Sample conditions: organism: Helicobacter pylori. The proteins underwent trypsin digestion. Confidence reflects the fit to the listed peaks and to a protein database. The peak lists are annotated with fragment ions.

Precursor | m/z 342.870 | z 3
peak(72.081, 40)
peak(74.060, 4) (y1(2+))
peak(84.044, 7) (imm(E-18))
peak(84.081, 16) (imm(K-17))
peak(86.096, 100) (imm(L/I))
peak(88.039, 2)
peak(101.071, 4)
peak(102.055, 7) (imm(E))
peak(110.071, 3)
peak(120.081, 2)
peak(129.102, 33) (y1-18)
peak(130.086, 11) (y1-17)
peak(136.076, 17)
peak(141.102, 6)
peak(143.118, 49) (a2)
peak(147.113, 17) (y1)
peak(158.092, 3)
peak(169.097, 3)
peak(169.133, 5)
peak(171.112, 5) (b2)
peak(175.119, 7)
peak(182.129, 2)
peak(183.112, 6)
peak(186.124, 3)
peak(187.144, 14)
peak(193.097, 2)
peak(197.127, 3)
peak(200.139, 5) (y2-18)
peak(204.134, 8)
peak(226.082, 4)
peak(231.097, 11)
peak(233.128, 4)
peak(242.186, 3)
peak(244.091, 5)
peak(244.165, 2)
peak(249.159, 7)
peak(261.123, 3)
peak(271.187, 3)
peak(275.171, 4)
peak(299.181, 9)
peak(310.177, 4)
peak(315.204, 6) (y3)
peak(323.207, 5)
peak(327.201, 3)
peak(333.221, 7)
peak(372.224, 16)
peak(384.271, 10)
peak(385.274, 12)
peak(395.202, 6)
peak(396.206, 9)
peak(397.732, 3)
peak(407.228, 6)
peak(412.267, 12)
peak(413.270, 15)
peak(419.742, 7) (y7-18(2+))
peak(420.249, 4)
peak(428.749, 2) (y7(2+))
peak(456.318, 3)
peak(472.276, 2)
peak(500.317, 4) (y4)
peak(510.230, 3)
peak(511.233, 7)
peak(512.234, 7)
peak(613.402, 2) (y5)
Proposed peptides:
  GLENLK[Carbamidomethyl]PAK (0.50)
Neutral mass: 1025.588 Da